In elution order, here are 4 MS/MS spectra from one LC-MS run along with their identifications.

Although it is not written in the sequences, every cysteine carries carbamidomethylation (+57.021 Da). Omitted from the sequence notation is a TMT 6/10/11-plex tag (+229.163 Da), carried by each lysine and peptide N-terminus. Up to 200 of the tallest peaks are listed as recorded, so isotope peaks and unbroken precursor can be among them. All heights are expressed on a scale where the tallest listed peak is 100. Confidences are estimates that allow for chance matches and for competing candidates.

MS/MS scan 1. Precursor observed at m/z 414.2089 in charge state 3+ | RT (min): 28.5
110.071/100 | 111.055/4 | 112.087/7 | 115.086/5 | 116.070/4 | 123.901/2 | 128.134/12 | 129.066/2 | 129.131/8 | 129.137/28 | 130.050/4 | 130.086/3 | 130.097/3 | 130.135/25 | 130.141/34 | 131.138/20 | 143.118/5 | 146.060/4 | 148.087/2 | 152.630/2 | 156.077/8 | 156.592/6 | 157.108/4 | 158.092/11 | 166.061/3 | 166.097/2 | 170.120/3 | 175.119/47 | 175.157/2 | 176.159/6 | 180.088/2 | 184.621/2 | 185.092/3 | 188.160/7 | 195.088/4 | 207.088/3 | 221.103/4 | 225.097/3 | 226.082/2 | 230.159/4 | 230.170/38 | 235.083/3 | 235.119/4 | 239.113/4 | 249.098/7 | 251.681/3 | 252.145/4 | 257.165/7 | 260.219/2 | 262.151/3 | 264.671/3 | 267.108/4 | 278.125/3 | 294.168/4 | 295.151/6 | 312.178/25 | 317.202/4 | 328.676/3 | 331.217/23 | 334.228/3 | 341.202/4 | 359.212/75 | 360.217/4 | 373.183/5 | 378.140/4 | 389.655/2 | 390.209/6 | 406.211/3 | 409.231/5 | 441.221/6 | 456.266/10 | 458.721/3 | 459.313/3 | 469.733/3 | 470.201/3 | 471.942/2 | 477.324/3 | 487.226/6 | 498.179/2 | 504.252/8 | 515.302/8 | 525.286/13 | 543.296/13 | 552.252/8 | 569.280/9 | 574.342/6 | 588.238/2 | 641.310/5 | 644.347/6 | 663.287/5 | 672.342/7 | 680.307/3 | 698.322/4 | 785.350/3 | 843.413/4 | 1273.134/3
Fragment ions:
175.119  y1 +R
312.178  y2 +H
156.592  y2++
441.221  y3 +E
569.280  y4 +Q
698.322  y5 +E
785.350  y6 +S
359.212  b1 +E
456.266  b2 +P
543.296  b3 +S
672.342  b4 +E
157.108  y1-H2O
158.092  y1-NH3
294.168  y2-H2O
295.151  y2-NH3
552.252  y4-NH3
680.307  y5-H2O
525.286  b3-H2O
331.217  a1
515.302  a3
644.347  a4
185.092  PS internal
239.113  EH-CO internal
249.098  EH-H2O internal
267.108  EH internal
110.071  imm H
112.087  imm R-NH3
230.170  intact tag
128.134  reporter ion
129.131  reporter ion
129.137  reporter ion
130.135  reporter ion
130.141  reporter ion
131.138  reporter ion
360.217  b1 isotope
Candidate peptides:
  EPSEQEHR (prob. 99%)

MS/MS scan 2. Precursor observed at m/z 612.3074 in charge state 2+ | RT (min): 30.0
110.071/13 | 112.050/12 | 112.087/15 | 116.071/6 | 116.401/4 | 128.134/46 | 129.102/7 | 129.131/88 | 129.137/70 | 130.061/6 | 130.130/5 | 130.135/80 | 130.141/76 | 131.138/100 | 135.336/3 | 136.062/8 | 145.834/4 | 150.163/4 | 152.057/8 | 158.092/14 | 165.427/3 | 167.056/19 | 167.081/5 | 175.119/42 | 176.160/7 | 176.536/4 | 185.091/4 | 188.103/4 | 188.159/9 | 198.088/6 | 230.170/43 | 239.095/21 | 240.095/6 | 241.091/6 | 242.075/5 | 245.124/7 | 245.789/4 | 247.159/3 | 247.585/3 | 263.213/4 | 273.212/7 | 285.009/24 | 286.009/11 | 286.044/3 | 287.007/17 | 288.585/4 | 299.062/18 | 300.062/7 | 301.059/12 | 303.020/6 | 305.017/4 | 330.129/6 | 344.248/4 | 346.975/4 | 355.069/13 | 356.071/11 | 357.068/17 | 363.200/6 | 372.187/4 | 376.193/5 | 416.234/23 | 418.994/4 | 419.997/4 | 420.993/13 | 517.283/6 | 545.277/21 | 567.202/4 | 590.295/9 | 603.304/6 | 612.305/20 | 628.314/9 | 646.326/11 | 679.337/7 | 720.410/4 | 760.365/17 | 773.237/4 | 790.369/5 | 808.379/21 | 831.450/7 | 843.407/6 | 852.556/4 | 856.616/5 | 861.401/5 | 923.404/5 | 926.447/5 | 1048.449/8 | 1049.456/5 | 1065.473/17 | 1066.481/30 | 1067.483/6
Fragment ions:
175.119  y1 +R
363.200  y3 +TS
679.337  y6 +TNT
808.379  y7 +E
923.404  y8 +D
416.234  b2 +AD
545.277  b3 +E
646.326  b4 +T
760.365  b5 +N
158.092  y1-NH3
245.124  y2-NH3
790.369  y7-H2O
628.314  b4-H2O
843.407  b6-H2O
273.212  a1
517.283  a3
603.304  precursor-H2O++
612.305  precursor++
112.087  imm R-NH3
230.170  intact tag
128.134  reporter ion
129.131  reporter ion
129.137  reporter ion
130.130  reporter ion
130.135  reporter ion
130.141  reporter ion
131.138  reporter ion
Candidate peptides:
  ADETNTTSR (prob. 99%)

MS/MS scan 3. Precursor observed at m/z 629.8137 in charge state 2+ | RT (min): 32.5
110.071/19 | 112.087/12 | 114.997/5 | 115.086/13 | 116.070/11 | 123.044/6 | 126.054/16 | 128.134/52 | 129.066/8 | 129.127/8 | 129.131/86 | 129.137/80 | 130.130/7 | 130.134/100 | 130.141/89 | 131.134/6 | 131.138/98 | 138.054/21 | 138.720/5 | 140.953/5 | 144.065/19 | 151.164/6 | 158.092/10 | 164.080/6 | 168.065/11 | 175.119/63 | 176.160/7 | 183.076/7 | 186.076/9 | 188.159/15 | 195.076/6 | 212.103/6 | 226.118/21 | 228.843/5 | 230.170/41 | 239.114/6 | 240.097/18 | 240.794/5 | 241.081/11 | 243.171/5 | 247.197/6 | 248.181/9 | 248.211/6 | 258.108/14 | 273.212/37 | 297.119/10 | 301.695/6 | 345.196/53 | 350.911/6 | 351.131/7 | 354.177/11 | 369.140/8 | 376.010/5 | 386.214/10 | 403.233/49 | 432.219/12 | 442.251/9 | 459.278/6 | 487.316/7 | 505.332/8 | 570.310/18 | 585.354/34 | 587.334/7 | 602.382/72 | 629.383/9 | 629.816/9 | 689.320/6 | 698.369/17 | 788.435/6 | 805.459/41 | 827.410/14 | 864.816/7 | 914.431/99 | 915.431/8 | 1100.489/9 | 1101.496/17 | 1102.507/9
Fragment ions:
175.119  y1 +R
432.219  y3 +QE
689.320  y5 +QE
914.431  y7 +PQ
345.196  b1 +D
442.251  b2 +P
570.310  b3 +Q
698.369  b4 +Q
827.410  b5 +E
158.092  y1-NH3
629.816  precursor++
354.177  PQQ internal
112.087  imm R-NH3
230.170  intact tag
128.134  reporter ion
129.127  reporter ion
129.131  reporter ion
129.137  reporter ion
130.130  reporter ion
130.134  reporter ion
130.141  reporter ion
131.134  reporter ion
131.138  reporter ion
915.431  y7 isotope
Candidate peptides:
  DPQQEQER (prob. 98%)

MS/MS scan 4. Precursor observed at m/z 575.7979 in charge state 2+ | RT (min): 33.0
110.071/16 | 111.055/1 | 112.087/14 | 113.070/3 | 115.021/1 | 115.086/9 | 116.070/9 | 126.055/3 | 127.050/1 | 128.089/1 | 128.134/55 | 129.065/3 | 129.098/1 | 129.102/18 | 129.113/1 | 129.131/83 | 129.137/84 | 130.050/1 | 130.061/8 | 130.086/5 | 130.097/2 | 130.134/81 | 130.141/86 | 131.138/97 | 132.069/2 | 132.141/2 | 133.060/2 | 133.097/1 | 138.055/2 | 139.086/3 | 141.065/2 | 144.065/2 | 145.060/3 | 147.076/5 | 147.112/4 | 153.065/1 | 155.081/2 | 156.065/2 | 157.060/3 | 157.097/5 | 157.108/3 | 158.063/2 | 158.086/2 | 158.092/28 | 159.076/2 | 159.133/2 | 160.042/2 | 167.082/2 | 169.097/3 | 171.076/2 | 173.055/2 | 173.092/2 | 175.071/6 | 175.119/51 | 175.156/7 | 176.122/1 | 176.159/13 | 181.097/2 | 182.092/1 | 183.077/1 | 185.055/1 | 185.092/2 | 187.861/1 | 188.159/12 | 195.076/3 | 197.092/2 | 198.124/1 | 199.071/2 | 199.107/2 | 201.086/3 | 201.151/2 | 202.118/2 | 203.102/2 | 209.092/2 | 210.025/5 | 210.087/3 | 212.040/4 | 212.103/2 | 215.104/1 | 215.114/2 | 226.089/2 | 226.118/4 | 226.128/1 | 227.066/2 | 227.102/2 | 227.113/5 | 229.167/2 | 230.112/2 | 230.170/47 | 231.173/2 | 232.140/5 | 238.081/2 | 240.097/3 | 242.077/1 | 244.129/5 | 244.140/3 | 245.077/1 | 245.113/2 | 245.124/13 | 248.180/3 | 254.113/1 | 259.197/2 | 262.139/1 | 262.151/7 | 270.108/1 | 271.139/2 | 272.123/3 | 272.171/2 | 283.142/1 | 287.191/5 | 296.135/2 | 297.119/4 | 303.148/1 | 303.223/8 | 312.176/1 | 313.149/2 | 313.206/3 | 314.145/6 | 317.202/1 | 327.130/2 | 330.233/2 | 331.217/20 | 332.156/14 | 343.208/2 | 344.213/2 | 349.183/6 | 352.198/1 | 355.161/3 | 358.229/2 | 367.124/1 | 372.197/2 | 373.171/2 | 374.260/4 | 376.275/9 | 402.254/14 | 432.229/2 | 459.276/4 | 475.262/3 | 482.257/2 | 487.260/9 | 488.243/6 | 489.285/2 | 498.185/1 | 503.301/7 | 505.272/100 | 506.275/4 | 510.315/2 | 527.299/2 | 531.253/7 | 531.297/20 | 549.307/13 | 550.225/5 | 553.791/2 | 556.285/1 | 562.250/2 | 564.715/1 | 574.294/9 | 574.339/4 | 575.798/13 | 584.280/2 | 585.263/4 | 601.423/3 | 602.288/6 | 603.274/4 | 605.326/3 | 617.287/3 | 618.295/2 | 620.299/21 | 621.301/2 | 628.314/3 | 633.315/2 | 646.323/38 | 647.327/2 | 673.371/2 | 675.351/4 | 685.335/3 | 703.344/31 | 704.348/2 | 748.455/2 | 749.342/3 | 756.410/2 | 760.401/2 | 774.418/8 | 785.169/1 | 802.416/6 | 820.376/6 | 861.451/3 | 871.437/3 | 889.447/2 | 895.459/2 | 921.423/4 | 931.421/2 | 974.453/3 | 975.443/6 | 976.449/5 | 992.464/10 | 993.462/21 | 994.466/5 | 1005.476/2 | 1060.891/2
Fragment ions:
175.119  y1 +R
331.217  y2 +R
402.254  y3 +A
531.297  y4 +E
646.323  y5 +D
287.191  b1 +G
505.272  b3 +SM
620.299  b4 +D
749.342  b5 +E
820.376  b6 +A
157.108  y1-H2O
158.092  y1-NH3
313.206  y2-H2O
628.314  y5-H2O
487.260  b3-H2O
602.288  b4-H2O
259.197  a1
575.798  precursor++
112.087  imm R-NH3
129.113  imm R
230.170  intact tag
128.134  reporter ion
129.131  reporter ion
129.137  reporter ion
130.134  reporter ion
130.141  reporter ion
131.138  reporter ion
132.141  reporter ion isotope
176.122  y1 isotope
231.173  intact tag isotope
506.275  b3 isotope
621.301  b4 isotope
647.327  y5 isotope
Candidate peptides:
  GSMDEARR (prob. 90%)

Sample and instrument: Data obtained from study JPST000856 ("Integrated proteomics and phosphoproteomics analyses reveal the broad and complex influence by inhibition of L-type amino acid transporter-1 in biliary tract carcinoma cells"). Taxonomy: Homo sapiens. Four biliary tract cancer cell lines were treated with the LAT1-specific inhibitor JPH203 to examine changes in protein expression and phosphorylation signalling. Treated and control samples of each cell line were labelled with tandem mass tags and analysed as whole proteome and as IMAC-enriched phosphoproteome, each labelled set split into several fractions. Conditions of this sample: strain: KKU-100; material: biliary tract cancer cells; extract: whole proteome. Proteins were cut into peptides with trypsin. The peptides were measured on Q Exactive.